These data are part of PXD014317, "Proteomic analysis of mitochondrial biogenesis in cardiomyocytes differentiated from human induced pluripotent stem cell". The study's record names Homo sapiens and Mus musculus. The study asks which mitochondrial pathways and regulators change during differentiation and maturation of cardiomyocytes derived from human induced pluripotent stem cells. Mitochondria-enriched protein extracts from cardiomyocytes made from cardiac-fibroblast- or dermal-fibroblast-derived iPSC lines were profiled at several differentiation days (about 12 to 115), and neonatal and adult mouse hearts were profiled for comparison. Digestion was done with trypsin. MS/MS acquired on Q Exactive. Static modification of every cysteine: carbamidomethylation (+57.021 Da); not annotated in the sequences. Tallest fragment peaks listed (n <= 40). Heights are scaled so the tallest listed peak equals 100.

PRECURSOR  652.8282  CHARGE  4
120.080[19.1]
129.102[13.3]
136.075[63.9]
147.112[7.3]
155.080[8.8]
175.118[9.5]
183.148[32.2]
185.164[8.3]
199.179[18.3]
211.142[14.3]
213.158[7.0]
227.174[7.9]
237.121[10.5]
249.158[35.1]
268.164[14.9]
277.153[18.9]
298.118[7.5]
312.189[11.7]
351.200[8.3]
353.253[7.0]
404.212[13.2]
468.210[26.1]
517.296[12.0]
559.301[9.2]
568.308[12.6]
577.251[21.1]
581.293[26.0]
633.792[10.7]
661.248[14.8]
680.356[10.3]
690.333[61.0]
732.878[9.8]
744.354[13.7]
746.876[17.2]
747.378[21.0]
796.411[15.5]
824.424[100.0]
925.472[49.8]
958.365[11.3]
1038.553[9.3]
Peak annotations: 147.11 (y1 +K), 468.21 (y4 +SM(ox)S), 581.29 (y5 +L), 744.35 (y6 +Y), 227.17 (b2 +II), 690.33 (b11++), 746.88 (b12++ +I), 796.41 (b13++ +V), 129.10 (y1-H2O), 404.21 (y4-CH4SO), 517.30 (y5-CH4SO), 680.36 (y6-CH4SO), 199.18 (a2), 136.08 (Imm-Y), 747.38 (b12++ iso1)
Proposed peptide: IIDWDRLTHNDIVATTYLSM(ox)SK (90%)
Molecular formula: C115H182N30O37S | Calculated monoisotopic mass: 2607.3003 Da | Mass error: -6.4 ppm | Backbone bonds with an ion: 8 of 21 | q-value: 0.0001 | Protein's organism: Homo sapiens | Measured neutral mass: 2607.284 Da | Stretches of unproven order: D3-D11, A14-T16, S19-S21
Probably co-isolated: IGPITPLEFYR (2+, m/z 653.36): 175.12 (y1), 268.16 (b3), 824.42 (y6), 925.47 (y7), 1038.55 (y8)